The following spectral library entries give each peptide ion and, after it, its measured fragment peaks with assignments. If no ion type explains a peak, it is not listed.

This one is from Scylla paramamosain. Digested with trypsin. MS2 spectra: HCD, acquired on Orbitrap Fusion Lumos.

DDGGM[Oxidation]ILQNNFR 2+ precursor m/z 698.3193
101.071	12	imm. Q
120.081	44	imm. F
158.092	18	y1-NH3
175.119	81	y1
231.061	12	b2
288.082	12	b3
345.104	30	b4
550.271	24	y4
661.302	16	y5-NH3
678.330	53	y5
791.415	100	y6
904.499	47	y7
Confidence: near certain, 99%

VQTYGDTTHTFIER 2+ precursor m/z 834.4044
101.071	32	imm. Q
110.071	75	imm. H
120.081	13	imm. F
136.076	100	imm. Y
158.092	19	y1-NH3
175.119	94	y1
211.107	49	b2-NH3
221.103	13	internal TH-H2O
228.134	87	b2
239.114	21	internal TH
249.123	17	internal TF
287.135	18	y2-NH3
304.162	19	y2
311.171	28	b3-H2O
329.180	21	b3
336.118	13	internal YGD
340.161	17	internal TTH
417.245	16	y3
564.313	33	y4
665.360	45	y5
802.418	48	y6
903.467	39	y7
1004.514	72	y8
1119.537	18	y9
1176.563	67	y10
1339.627	35	y11
1440.675	41	y12
Confidence: near certain, 99%

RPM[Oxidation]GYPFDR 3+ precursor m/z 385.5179
112.087	8	imm. R-NH3
120.081	24	imm. F
136.076	100	imm. Y
157.108	7	y1-H2O
158.092	14	y1-NH3
175.119	73	y1
177.069	5	internal M[Oxidation]G-CO
201.102	19	b3(2+)
205.064	4	internal M[Oxidation]G
217.133	21	internal PF-CO
235.107	8	internal FD-CO
237.134	5	b2-NH3
245.128	6	internal PF
254.161	35	b2
263.102	4	internal FD
267.637	4	y4(2+)
273.119	12	y2-NH3
290.146	12	y2
337.198	9	b3-CH4SO
360.155	5	internal PFD
394.220	19	b4-CH4SO
401.196	10	b3
420.187	7	y3-NH3
430.223	39	a4
437.214	32	y3
458.217	33	b4
517.237	15	y4-NH3
534.266	54	y4
Confidence: near certain, 99%